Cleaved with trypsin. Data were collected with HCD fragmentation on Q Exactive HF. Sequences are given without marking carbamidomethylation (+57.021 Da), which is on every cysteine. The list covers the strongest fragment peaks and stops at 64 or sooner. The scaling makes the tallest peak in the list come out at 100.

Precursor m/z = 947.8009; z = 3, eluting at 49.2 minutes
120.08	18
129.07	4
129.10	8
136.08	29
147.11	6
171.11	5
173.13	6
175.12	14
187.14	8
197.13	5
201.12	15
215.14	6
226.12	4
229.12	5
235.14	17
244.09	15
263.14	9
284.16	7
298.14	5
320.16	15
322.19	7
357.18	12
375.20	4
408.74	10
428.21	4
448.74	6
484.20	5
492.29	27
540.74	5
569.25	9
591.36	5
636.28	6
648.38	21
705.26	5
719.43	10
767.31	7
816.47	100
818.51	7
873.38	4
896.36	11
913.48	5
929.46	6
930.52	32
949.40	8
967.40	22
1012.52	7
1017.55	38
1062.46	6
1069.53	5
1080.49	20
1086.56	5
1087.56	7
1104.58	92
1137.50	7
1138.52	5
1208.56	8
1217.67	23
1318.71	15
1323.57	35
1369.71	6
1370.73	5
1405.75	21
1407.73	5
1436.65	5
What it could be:
* YVGMGGAMEALGADISTISSNPAGVGLFR	0.99
Monoisotopic mass: 2840.3837 Da
Share of listed intensity explained: 86%
Bond coverage: 23 of 28
Neutral mass: 2840.381 Da
Residues whose order the peaks leave open: Y1-V2, M4-A7, G26-L27
Peak annotations: y_8 (816.47), y_11 (1104.58), y_10 (1017.55), b_14 (1323.57), y_9 (930.52), imm Y (136.08), y_4 (492.29), y_12 (1217.67), b_10 (967.40), y_14 (1405.75), y_6 (648.38), b_11 (1080.49), imm F (120.08), a_2 (235.14), y_13 (1318.71), int(IS) (201.12), b_3 (320.16), int(GAD) (244.09), y_1 (175.12), int(LGAD) (357.18), b_9 (896.36), y_7 (719.43), y_8^2 (408.74), b_2 (263.14), int(TI-28) (187.14), b_10-18 (949.40), b_13 (1208.56), b_12 (1137.50), y_11-17 (1087.56), y_2 (322.19), b_8 (767.31), int(TI) (215.14), b_7 (636.28), int(IS-28) (173.13), int(DI) (229.12), int(LG) (171.11), y_5 (591.36), y_9-17 (913.48), b_15 (1436.65), int(TI-18) (197.13), y_11-18 (1086.56), int(GA) (129.07), int(PAG) (226.12)